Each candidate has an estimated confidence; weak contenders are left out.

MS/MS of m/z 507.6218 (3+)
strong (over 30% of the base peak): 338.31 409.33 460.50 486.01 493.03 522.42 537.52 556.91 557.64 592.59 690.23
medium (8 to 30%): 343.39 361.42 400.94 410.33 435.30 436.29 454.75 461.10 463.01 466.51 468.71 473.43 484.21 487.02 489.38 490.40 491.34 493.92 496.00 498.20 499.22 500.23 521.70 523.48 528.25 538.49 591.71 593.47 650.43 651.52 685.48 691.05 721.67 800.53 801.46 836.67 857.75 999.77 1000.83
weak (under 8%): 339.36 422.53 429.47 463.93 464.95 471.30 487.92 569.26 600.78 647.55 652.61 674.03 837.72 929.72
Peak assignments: y2 +YR 338.31; y3 +A 409.33; y4 +I 522.42; y5 +Y 685.48; y5²⁺ 343.39; y6 +D 800.53; y6²⁺ 400.94; y7²⁺ +A 436.29; y8²⁺ +L 493.03; y12²⁺ 690.23; b5 466.51; b6 +A 537.52; b7 +L 650.43; b8 +A 721.67; b8²⁺ 361.42; b9 +D 836.67; b10 +Y 999.77; b11²⁺ +I 556.91; b12²⁺ +A 592.59; b13²⁺ +Y 674.03; y3+i 410.33; y4+i 523.48; b6+i 538.49; y6+i 801.46; b9+i 837.72; b10+i 1000.83
What it could be:
  AAPLLALADYIAYR, probability 0.99
Formula: C72H113N17O19
Theoretical neutral mass: 1519.8399 Da
Precursor error: +2.4 ppm
Intensity explained: 54%
Backbone bonds with an ion: 10 of 13
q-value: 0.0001
Precursor neutral mass: 1519.844 Da

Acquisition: The sample was taken from Selaginella moellendorffii. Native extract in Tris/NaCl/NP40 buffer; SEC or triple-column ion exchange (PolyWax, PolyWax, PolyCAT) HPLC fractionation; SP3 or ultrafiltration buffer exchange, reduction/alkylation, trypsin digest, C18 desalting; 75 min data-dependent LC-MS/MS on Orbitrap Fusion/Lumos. Sample details: run type: fraction series; material: green tissue; extract: native protein extract, size exclusion chromatography; fraction: SEC fraction 20. Proteolytic enzyme: trypsin. MS/MS acquired on Orbitrap Fusion Lumos. Fragments were measured at unit resolution, so match them within 0.5 m/z.